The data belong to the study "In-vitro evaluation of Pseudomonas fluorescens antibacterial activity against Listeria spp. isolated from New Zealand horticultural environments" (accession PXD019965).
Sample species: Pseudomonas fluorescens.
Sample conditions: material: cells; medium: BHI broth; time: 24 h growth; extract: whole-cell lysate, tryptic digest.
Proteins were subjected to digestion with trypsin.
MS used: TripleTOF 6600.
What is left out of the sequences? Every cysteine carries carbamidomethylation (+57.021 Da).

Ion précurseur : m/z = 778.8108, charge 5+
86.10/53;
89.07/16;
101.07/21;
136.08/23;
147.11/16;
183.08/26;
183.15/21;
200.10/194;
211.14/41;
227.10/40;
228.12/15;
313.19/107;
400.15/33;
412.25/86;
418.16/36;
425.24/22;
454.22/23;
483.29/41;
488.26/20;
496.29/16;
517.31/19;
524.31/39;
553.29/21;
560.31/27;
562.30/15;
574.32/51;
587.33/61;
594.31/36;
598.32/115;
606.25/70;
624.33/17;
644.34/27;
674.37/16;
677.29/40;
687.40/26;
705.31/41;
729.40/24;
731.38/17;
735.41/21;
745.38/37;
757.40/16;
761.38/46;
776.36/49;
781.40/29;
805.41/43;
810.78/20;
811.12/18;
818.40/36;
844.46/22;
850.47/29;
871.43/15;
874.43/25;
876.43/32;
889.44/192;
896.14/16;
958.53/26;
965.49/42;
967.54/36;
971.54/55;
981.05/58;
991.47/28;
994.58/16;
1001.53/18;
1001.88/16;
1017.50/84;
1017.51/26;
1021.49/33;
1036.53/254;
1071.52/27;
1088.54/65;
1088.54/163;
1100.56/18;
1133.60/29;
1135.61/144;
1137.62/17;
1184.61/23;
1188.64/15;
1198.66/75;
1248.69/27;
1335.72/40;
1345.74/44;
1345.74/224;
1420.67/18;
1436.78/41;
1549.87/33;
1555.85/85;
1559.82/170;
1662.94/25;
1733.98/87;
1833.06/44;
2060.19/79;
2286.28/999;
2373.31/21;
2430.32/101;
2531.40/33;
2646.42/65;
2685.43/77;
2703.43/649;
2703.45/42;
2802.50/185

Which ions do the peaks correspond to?
ion	m/z
y1	147.11
y4	488.26
y6	729.40
y8	971.54
y10	1198.66
y11	1335.72
y12	1436.78
y13	1549.87
y14	1662.94
y15	1733.98
y16	1833.06
y17++	981.05
y18	2060.19
y18+++	687.40
y20	2286.28
y21	2373.31
y22	2430.32
y22+++	810.78
y23	2531.40
y23+++	844.46
y24	2646.42
y25	2703.43
y26	2802.50
y27+++	958.53
b2	200.10
b3	313.19
b4	412.25
b5	483.29
b6	598.32
b7	761.38
b8	889.44
b9	1017.50
b10	1088.54
y25-H2O	2685.43
b2-NH3	183.08
b8-H2O	871.43
b10-NH3	1071.52
int PE	227.10
int PEVQVA	624.33
imm L/I	86.10
imm Q	101.07
imm Y	136.08

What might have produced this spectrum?
AQIVADYQQAVGDTGSPEVQVALLTHNINKLQGHFK
Assignment confidence: firm, 99%
Next best: none

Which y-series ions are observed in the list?
y1, y4, y6, y8, y10, y11, y12, y13, y14, y15, y16, y17, y18, y20, y21, y22, y23, y24, y25, y26 and y27.

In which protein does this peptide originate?
Small ribosomal subunit protein uS15 (rpsO, C3K256), residues 9 to 44.